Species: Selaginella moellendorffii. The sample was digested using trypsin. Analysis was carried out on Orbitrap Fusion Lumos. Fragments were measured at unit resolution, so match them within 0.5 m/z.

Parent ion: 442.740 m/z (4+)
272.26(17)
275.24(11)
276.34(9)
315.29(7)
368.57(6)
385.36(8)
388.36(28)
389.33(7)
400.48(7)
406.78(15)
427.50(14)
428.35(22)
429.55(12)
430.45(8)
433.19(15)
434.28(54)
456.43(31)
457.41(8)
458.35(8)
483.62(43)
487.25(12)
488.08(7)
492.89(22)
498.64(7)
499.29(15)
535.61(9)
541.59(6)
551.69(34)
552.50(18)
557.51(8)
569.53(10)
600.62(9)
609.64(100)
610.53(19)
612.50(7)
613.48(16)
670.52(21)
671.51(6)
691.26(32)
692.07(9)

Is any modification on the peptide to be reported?
No, nothing to report.

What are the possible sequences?
IRPAAHLVDEDYIQK (0.95)

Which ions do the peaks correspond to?
275.24 -> y2 +QK | 388.36 -> y3 +I | 487.25 -> b9(2+) | 609.64 -> b11(2+) +ED | 691.26 -> b12(2+) +Y | 600.62 -> b11-H2O(2+) | 551.69 -> b10(2+) or y4 | 389.33 -> y3 M+1

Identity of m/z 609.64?
m/z 609.64 corresponds to b11(2+), i.e. the first 11 residues (IRPAAHLVDED), charge 2+.